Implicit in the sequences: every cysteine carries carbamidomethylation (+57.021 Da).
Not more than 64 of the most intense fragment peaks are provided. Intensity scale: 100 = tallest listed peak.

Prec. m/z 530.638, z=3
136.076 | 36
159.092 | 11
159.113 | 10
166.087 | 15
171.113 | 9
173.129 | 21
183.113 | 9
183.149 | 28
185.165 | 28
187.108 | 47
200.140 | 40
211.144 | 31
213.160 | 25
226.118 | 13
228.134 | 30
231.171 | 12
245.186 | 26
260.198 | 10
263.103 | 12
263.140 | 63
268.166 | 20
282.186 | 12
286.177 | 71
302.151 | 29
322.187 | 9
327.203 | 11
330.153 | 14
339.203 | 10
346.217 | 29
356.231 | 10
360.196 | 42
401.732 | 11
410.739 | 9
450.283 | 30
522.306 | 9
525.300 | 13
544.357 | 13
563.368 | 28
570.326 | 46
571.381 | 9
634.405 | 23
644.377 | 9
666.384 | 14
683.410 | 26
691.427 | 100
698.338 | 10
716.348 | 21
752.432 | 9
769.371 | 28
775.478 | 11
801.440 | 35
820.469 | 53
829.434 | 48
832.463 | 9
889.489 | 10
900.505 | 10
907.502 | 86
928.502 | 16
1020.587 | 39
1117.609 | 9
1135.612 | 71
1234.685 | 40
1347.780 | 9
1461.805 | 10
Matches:
1. KNLVDLSEGAIKRF: 99%
PTMs: none
Elemental formula: C71H120N20O21
Calculated monoisotopic mass: 1588.8937 Da
Intensity explained: 53%
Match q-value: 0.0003
Neutral mass: 1588.892 Da
Residues whose order the peaks leave open: N2-L3
Fragment matches: y1 at 166.087, int LV-CO at 185.165, int NL-CO at 200.140, int LV at 213.160, b2-NH3 at 226.118, int NL at 228.134, y4^2 at 282.186, y2 at 322.187, int NLV at 327.203, b3-NH3 at 339.203, y6^2 at 346.217, b3 at 356.231, y7-H2O^2 at 401.732, y7^2 at 410.739, y3 at 450.283, y4 at 563.368, b5 at 570.326, y5 at 634.405, b6-NH3 at 666.384, b6 at 683.410, y6 at 691.427, b7-H2O at 752.432, y7 at 820.469, y8-H2O at 889.489, y8 at 907.502, y9 at 1020.587, y10-H2O at 1117.609, y10 at 1135.612, y11 at 1234.685, y13 at 1461.805

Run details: Organism: Caenorhabditis elegans. Conditions of this sample: strain: syp-4::ha(ie29); gfp::cosa-1(meIs8); genotype: HA-tagged SYP-4, GFP-tagged COSA-1; material: meiotic nuclei from germline; time: young adult (48 hours after L1); medium: peptone-enriched nematode growth medium with E. coli OP50; treatment: bait: anti-HA antibody (SYP-4::HA); extract: anti-HA immunoprecipitation, in-gel digestion. Protein cleavage by chymotrypsin.